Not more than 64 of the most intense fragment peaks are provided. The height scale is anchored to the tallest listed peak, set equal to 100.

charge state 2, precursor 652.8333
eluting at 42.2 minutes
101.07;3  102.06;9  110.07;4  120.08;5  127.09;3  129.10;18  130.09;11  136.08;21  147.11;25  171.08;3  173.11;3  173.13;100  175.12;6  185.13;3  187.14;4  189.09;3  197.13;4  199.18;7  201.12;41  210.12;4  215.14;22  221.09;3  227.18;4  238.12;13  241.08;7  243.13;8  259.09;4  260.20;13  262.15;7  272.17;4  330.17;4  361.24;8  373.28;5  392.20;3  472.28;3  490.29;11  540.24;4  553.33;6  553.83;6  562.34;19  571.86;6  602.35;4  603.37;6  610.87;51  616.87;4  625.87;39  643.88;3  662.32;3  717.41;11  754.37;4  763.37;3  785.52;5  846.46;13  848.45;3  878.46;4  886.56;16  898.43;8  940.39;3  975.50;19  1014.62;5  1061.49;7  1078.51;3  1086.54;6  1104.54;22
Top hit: SLEEENLETLK [99%]
Molecular formula: C55H93N13O23
Theoretical neutral mass: 1303.6507 Da
Explained intensity: 54%
Bond coverage: 9 of 10
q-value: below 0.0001
Order not fixed by the main ion series: S1-L2
Ion assignments: 102.06 immonium E, 129.10 y1-H2O, 130.09 y1-NH3, 147.11 y1, 173.13 a2, 187.14 int(TL-CO), 197.13 int(TL-H2O), 201.12 b2, 215.14 int(TL), 241.08 int(EE-H2O), 243.13 int(LE), 259.09 int(EE), 260.20 y2, 330.17 b3, 361.24 y3, 472.28 y4-H2O, 490.29 y4, 603.37 y5, 717.41 y6, 846.46 y7, 975.50 y8, 1086.54 y9-H2O, 1104.54 y9

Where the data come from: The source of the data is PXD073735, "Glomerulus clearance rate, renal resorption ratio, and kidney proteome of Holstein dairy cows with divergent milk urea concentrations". The sample was obtained from Bos taurus. The sample: strain: German Holstein; material: kidney cortex and medulla; medium: total mixed ration, 15% crude protein. Enzyme: trypsin. Run on Q Exactive HF.